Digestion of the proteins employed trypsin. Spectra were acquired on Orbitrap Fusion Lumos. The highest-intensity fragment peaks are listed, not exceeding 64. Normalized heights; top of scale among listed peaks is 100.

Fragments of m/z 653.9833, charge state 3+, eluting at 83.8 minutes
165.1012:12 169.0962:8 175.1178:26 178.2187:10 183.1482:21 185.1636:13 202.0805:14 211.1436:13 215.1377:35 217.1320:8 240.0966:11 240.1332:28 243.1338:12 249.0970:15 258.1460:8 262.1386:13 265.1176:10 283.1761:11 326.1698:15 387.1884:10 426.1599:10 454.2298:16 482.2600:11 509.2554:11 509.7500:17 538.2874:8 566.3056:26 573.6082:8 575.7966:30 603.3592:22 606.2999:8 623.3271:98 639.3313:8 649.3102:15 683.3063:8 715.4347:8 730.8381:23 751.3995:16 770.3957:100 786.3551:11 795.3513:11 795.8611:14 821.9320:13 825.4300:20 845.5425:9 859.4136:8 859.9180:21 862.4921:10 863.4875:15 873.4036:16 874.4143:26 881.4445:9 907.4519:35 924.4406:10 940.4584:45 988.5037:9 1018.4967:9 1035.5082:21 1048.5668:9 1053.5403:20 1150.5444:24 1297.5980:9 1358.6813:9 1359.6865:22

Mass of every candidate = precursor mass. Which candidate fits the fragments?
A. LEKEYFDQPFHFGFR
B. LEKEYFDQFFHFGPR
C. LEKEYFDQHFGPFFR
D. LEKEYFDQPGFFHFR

C
How many b and y ions match? 11 for A, 12 for B, 14 for C and 11 for D.

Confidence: 0.99
Assignments:
mz,ion
175.1178,y1 +R
566.3056,y4 +PFF
623.3271,y5 +G
770.3957,y6 +F
907.4519,y7 +H
454.2298,y7^2
1035.5082,y8 +Q
1150.5444,y9 +D
1297.5980,y10 +F
649.3102,y10^2
730.8381,y11^2 +Y
795.3513,y12^2 +E
859.4136,y13^2 +K
243.1338,b2 +LE
606.2999,y5-NH3
1018.4967,y8-NH3
509.7500,y8-NH3^2
786.3551,y12-H2O^2
482.2600,b4-H2O
215.1377,a2
240.1332,internal-EK-H2O
258.1460,internal-EK
387.1884,internal-EKE